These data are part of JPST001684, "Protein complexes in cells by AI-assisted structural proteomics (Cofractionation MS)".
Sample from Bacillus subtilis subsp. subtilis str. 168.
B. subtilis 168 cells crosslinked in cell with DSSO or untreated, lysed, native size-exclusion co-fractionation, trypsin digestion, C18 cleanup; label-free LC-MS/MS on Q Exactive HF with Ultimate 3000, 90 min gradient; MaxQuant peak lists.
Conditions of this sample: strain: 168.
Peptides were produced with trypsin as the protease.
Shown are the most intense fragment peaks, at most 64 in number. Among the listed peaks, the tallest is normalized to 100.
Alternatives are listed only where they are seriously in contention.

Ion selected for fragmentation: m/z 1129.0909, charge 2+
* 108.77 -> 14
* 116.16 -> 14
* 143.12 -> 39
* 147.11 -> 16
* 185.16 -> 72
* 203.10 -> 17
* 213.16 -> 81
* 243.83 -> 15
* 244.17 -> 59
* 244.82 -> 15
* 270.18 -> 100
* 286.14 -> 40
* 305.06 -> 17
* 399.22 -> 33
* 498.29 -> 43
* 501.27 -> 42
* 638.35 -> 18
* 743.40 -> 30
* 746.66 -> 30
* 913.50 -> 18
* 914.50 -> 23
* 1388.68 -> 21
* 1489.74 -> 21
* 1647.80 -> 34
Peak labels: 147.11 y1; 185.16 a2; 203.10 TT internal; 213.16 b2; 244.17 y2; 270.18 b3; 286.14 GID internal; 399.22 IGID internal; 498.29 b5; 501.27 y5; 743.40 y7; 913.50 y9
Best candidate: VIGIDLGTTNSC[+71.0371]VAVLEGGE[+14.0157]PK [toss-up, 40%]; something unlisted [toss-up, 60%]